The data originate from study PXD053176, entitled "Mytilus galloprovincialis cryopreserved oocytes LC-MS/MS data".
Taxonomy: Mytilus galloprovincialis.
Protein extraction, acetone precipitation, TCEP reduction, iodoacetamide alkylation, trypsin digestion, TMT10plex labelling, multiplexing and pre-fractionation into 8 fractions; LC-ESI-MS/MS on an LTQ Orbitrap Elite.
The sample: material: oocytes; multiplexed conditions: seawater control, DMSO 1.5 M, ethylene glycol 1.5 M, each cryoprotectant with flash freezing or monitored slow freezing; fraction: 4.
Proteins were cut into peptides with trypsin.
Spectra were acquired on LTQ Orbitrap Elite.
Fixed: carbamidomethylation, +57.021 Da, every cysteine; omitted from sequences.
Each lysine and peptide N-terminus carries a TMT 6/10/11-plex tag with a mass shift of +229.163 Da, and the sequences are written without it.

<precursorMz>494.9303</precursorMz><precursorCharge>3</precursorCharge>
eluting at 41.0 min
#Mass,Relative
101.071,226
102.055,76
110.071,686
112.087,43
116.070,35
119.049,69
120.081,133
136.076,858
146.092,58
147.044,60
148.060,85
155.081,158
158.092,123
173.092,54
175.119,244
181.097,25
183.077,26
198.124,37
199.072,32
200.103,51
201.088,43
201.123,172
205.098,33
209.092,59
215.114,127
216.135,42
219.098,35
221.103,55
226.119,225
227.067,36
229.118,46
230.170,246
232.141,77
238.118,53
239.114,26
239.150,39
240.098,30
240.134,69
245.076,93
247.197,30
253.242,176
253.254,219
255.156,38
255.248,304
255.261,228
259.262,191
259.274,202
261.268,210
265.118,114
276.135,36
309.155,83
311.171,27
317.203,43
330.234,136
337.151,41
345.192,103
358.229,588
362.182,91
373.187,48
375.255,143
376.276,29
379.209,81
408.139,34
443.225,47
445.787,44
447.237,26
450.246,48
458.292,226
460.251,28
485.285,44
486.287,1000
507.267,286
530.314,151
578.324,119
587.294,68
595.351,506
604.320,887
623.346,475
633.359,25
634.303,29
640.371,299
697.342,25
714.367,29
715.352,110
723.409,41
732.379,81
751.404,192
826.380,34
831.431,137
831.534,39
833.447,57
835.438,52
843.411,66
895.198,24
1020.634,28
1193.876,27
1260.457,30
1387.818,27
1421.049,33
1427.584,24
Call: QQHQQPGAFGR 99%
Modified residues: only the fixed ones | Chemical formula: C61[13C]4H100N21[15N]O18 | Calculated monoisotopic mass: 1481.7690 Da | Precursor mass error: +0.0 ppm | Bonds covered: 10 of 10 | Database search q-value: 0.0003 | Source protein: Nucleoside diphosphate-linked moiety X motif 6 (MGAL_10B060641, A0A8B6FP01) | Location: 90-100 | Species: Mytilus galloprovincialis | Stretches of unproven order: none
Interpreted peaks: 101.071 = imm. Q, 110.071 = imm. H, 112.087 = imm. R-NH3, 120.081 = imm. F, 155.081 = int. PG, 158.092 = y1-NH3, 175.119 = y1, 198.124 = int. QP-CO, 205.098 = int. FG, 215.114 = y2-NH3, 226.119 = int. QP, 230.170 = cleaved tag, 232.141 = y2, 276.135 = int. GAF, 330.234 = a1, 358.229 = b1, 362.182 = y3-NH3, 373.187 = int. PGAF, 379.209 = y3, 450.246 = y4, 458.292 = a2, 486.287 = b2, 507.267 = y5, 587.294 = y6-NH3, 595.351 = a3, 604.320 = y6, 623.346 = b3, 715.352 = y7-NH3, 723.409 = a4, 732.379 = y7, 751.404 = b4, 843.411 = y8-NH3